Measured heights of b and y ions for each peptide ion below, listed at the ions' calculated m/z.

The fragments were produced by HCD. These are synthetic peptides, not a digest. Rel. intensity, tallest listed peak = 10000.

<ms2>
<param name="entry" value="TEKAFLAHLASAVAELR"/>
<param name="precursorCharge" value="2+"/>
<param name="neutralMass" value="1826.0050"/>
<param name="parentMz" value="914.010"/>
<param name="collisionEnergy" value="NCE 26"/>
<mz>175.119 288.203 359.193 430.230 488.283 533.804 577.298 587.351 658.388 690.382 699.399 734.917 745.420 761.419 798.965 816.457 898.478 929.541 1011.562 1066.600 1082.599 1137.637 1240.668 1250.722 1339.737 1397.790 1410.774 1468.827 1539.817</mz>
<intensity>1129 2581 806 2097 1290 323 2097 323 484 3547 806 2097 2903 4839 4839 6289 3547 4678 4517 10000 2097 7095 323 3064 645 1936 323 1129 1290</intensity>
<ion>"y1" "y2" "b3" "b4" "y4" "y10^2" "b5" "y5" "y6" "b6" "y13^2" "y14^2" "y7" "b7" "y15^2" "y8" "b8" "y9" "b9" "y10" "b10" "y11" "b12" "y12" "b13" "y13" "b14" "y14" "b15"</ion>
</ms2>

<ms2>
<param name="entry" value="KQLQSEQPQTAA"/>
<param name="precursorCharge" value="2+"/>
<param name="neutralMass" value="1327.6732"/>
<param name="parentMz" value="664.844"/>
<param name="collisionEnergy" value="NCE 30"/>
<mz>161.092 257.161 262.140 357.693 370.245 390.198 421.722 487.251 498.303 534.278 584.801 615.310 620.320 714.378 842.437 939.489 1067.548 1168.596</mz>
<intensity>1100 400 1300 200 900 200 400 4700 1300 500 2500 300 600 1700 10000 300 1899 400</intensity>
<ion>"y2" "b2" "y3" "b6^2" "b3" "y4" "b7^2" "y5" "b4" "b9^2" "b10^2" "y6" "b11^2" "b6" "b7" "b8" "b9" "b10"</ion>
</ms2>

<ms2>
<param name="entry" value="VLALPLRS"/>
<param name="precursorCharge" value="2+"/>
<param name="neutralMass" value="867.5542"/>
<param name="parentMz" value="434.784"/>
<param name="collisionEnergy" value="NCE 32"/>
<mz>213.160 236.648 284.197 293.190 375.235 385.250 472.288 585.372 656.409 769.493</mz>
<intensity>3701 400 1700 100 200 300 5298 1899 10000 1500</intensity>
<ion>"b2" "y4^2" "b3" "y5^2" "y3" "y7^2" "y4" "y5" "y6" "y7"</ion>
</ms2>

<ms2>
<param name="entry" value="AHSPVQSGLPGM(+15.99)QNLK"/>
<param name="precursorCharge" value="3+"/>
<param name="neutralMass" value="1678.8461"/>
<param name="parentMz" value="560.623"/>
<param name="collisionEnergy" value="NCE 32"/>
<mz>147.113 209.103 246.632 260.197 296.135 310.661 354.177 374.240 382.688 393.188 402.208 439.230 458.750 492.257 502.298 620.315 649.334 706.355 707.347 736.382 764.369 803.408 877.453 916.492 973.514 1060.546</mz>
<intensity>500 700 200 100 1000 500 300 300 300 200 10000 100 100 1400 300 600 400 1600 500 300 4900 8701 1500 100 100 200</intensity>
<ion>"y1" "b2" "b5^2" "y2" "b3" "b6^2" "b7^2" "y3" "b8^2" "b4" "y7^2" "b9^2" "y8^2" "b5" "y4" "b6" "y5" "y6" "b7" "y14^2" "b8" "y7" "b9" "y8" "y9" "y10"</ion>
</ms2>

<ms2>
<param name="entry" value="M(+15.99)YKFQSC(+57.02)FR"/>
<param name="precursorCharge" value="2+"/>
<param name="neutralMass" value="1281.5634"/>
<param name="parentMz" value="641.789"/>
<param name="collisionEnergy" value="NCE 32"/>
<mz>175.119 311.106 322.187 422.692 439.201 482.218 486.740 568.271 569.250 586.269 697.309 714.328 844.377 972.472 1135.535</mz>
<intensity>1000 1100 400 300 400 500 2900 900 2500 400 3999 200 10000 3999 800</intensity>
<ion>"y1" "b2" "y2" "y6^2" "b3" "y3" "y7^2" "y8^2" "y4" "b4" "y5" "b5" "y6" "y7" "y8"</ion>
</ms2>

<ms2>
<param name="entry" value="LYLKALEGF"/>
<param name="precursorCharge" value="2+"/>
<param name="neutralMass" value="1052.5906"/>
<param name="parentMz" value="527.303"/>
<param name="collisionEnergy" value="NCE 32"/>
<mz>166.086 223.108 277.155 352.150 390.239 465.234 518.334 536.271 589.371 664.366 702.455 777.451 831.497 888.519 940.514</mz>
<intensity>9302 6802 6499 900 800 600 300 900 2100 3999 900 10000 900 700 2600</intensity>
<ion>"y1" "y2" "b2" "y3" "b3" "y4" "b4" "y5" "b5" "y6" "b6" "y7" "b7" "b8" "y8"</ion>
</ms2>

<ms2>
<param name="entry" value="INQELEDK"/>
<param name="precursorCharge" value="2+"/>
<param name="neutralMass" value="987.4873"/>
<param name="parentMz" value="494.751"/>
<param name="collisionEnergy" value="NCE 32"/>
<mz>147.113 228.134 262.140 356.193 381.187 391.182 438.209 485.235 504.266 633.309 761.368 875.411</mz>
<intensity>1400 3301 4099 700 400 2400 400 1000 5698 6201 7900 10000</intensity>
<ion>"y1" "b2" "y2" "b3" "y6^2" "y3" "y7^2" "b4" "y4" "y5" "y6" "y7"</ion>
</ms2>

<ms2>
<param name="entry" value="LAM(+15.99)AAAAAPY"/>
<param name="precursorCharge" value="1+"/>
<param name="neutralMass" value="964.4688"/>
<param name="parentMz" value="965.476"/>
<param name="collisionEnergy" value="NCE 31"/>
<mz>185.128 279.134 332.164 350.171 403.201 474.238 545.275 616.312 687.349 784.402</mz>
<intensity>500 3501 3101 800 4199 6299 10000 9702 2300 400</intensity>
<ion>"b2" "y2" "b3" "y3" "b4" "b5" "b6" "b7" "b8" "b9"</ion>
</ms2>

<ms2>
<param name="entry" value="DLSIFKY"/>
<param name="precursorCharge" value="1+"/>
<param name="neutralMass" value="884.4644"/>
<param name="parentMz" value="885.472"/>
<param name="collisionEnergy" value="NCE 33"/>
<mz>182.081 229.118 310.176 316.150 429.234 457.245 570.329 576.303 657.361 770.445</mz>
<intensity>200 3701 6299 10000 2100 4399 600 900 700 500</intensity>
<ion>"y1" "b2" "y2" "b3" "b4" "y3" "y4" "b5" "y5" "y6"</ion>
</ms2>

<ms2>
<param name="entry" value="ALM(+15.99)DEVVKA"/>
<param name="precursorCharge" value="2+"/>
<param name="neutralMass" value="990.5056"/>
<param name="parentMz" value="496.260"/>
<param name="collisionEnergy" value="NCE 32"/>
<mz>185.128 218.150 317.218 332.164 404.199 416.287 447.191 451.736 460.742 545.329 576.233 660.356 675.302 774.370 807.392 920.476</mz>
<intensity>5000 8398 3201 1500 1700 1600 600 100 2700 1700 1400 5298 1100 200 10000 400</intensity>
<ion>"b2" "y2" "y3" "b3" "y7^2" "y4" "b4" "b8^2" "y8^2" "y5" "b5" "y6" "b6" "b7" "y7" "y8"</ion>
</ms2>

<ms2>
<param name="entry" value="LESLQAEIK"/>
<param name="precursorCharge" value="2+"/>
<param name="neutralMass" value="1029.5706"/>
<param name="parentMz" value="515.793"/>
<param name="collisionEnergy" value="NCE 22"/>
<mz>147.113 243.134 260.197 330.166 389.239 394.729 443.250 459.251 460.277 571.309 588.335 642.346 701.419 771.388 788.451 884.472 917.494</mz>
<intensity>400 6499 600 700 200 200 100 200 800 300 1100 200 800 200 10000 200 1300</intensity>
<ion>"y1" "b2" "y2" "b3" "y3" "y7^2" "b4" "y8^2" "y4" "b5" "y5" "b6" "y6" "b7" "y7" "b8" "y8"</ion>
</ms2>

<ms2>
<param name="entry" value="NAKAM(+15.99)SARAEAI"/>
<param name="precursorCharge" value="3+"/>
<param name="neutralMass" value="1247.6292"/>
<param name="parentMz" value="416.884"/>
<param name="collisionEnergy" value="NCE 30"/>
<mz>132.102 186.087 203.139 314.182 385.219 423.716 459.235 523.756 532.282 559.275 567.800 630.357 717.389 846.425 864.424 935.461</mz>
<intensity>10000 1600 2400 400 2100 700 600 8701 2400 4399 2400 500 1500 300 800 1000</intensity>
<ion>"y1" "b2" "y2" "b3" "b4" "b8^2" "b9^2" "b10^2" "y10^2" "b11^2" "y11^2" "y6" "y7" "b8" "y8" "y9"</ion>
</ms2>

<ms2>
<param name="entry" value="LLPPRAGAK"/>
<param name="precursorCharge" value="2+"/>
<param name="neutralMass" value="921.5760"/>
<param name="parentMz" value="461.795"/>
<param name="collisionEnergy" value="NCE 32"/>
<mz>147.113 227.175 300.185 348.711 405.253 502.310 599.362 696.415</mz>
<intensity>700 1000 300 10000 200 200 2500 7402</intensity>
<ion>"y1" "b2" "y6^2" "y7^2" "y8^2" "y5" "y6" "y7"</ion>
</ms2>

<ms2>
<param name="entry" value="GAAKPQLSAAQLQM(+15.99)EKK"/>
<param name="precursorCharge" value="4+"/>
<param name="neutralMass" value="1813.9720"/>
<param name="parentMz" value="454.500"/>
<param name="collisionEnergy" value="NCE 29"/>
<mz>129.066 147.113 200.103 227.120 275.208 277.158 328.198 331.180 333.700 340.176 377.216 383.869 396.718 404.250 412.735 425.251 448.253 460.747 496.266 496.601 512.283 531.784 539.299 551.286 553.309 562.978 575.300 586.657 631.842 632.854 666.393 679.344 695.872 744.398 753.425 792.428 824.462 895.500 920.487 991.524 1062.561 1149.593 1262.677</mz>
<intensity>3301 1000 900 200 1400 500 300 100 200 200 300 100 600 300 200 400 300 800 2900 5400 100 2500 1700 1200 3401 4299 4800 400 1700 400 700 1700 600 10000 100 1801 300 400 600 500 200 400 400</intensity>
<ion>"b2" "y1" "b3" "y5^3" "y2" "b6^2" "b4" "y8^3" "b7^2" "y5^2" "b8^2" "y10^3" "y6^2" "y3" "b9^2" "b5" "b10^2" "y7^2" "y8^2" "y13^3" "b11^2" "y9^2" "y14^3" "y4" "b6" "y15^3" "y10^2" "y16^3" "y11^2" "b13^2" "b7" "y5" "y12^2" "y13^2" "b8" "y6" "b9" "b10" "y7" "y8" "y9" "y10" "y11"</ion>
</ms2>